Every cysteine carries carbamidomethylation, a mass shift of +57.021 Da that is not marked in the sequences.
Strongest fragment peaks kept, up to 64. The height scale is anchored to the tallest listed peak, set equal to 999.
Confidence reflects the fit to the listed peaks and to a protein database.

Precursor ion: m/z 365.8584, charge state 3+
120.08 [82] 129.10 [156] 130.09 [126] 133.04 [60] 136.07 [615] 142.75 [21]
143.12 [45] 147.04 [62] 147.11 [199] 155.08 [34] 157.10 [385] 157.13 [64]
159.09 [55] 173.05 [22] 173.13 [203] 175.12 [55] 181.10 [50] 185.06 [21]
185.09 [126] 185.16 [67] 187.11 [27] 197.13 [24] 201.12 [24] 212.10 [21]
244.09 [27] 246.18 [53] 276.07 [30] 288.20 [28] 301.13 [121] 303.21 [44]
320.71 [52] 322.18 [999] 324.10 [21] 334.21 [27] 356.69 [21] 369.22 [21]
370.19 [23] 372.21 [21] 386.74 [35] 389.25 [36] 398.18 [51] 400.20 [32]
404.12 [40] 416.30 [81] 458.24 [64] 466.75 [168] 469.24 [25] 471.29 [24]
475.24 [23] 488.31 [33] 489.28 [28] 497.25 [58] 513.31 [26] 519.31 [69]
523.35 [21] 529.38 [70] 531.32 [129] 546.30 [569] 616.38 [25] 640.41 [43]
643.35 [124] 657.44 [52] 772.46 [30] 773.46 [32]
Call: YCDQLLRK, probability 99%
Monoisotopic mass: 1094.5543 Da
Precursor error: -0.8 ppm
Explained intensity: 31%
Organism: Caenorhabditis elegans
Neutral mass: 1094.553 Da
Residues whose order the peaks leave open: none
Matched peaks:
129.10 y1-H2O
130.09 y1-NH3
133.04 imm C(cam)
136.07 imm Y
147.11 y1
303.21 y2
320.71 y5-NH3 2+
324.10 b2
386.74 y6 2+
404.12 internal-CDQ
416.30 y3
458.24 y7-NH3 2+
466.75 y7 2+
529.38 y4
640.41 y5-NH3
657.44 y5
772.46 y6

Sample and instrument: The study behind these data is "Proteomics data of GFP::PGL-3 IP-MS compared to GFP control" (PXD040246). Material from Caenorhabditis elegans was analysed. Experimental condition: material: embryos; treatment: heat stress (26 °C); extract: GFP-Trap immunoprecipitation. Peptides were generated by digestion with trypsin. The mass spectrometer used was Orbitrap Exploris 480, with HCD as the fragmentation method.